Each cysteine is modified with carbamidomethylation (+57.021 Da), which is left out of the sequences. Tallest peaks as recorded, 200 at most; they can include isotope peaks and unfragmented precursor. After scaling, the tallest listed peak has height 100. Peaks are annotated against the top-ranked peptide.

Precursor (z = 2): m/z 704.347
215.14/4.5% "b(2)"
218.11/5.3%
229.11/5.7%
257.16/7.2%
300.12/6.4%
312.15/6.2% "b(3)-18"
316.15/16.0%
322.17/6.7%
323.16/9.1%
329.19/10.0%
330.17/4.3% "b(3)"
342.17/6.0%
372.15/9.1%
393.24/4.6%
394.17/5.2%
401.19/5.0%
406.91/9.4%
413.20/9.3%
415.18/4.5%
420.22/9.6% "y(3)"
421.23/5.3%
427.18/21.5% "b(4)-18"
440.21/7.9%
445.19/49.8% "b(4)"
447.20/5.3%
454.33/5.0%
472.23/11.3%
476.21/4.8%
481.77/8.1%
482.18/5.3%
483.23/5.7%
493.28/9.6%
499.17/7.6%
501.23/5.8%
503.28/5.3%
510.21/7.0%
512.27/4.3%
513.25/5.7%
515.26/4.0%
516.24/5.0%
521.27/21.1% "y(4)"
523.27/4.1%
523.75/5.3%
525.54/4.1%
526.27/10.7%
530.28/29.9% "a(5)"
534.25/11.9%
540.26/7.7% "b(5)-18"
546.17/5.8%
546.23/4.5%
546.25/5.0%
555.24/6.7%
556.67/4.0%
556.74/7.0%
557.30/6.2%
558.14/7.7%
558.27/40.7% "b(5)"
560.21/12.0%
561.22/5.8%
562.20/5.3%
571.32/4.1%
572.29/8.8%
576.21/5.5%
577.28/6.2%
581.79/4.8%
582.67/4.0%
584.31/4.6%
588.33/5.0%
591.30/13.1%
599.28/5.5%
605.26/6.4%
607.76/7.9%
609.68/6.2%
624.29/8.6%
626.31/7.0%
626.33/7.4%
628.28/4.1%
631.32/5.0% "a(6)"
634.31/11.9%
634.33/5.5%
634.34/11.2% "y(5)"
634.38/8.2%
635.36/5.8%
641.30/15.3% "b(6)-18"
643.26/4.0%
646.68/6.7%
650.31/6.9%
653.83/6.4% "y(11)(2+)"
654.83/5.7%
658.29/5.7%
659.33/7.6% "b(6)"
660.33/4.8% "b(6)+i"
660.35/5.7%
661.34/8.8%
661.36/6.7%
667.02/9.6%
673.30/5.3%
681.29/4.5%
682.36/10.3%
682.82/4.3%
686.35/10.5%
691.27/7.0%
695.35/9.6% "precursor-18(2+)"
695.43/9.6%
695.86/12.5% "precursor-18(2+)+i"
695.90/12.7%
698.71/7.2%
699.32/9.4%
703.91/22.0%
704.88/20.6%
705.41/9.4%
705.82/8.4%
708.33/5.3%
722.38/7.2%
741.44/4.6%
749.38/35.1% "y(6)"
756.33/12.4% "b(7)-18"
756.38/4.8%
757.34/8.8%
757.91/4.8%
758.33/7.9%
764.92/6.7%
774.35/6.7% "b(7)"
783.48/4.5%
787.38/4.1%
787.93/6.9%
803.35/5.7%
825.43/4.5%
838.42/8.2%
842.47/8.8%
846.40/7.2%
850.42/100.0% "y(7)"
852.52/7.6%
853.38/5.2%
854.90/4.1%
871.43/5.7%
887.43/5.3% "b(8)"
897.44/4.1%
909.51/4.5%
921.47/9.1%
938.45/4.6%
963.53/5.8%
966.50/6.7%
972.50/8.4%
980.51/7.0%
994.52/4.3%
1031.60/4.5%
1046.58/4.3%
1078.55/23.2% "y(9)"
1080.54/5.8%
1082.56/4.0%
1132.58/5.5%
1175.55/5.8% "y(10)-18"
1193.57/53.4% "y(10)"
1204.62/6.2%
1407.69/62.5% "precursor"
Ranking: {"TIDDLTDITWSK": "low", "TLDDLTDITWSK": "low"}
Precursor neutral mass: 1406.679 Da

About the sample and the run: Digested with trypsin.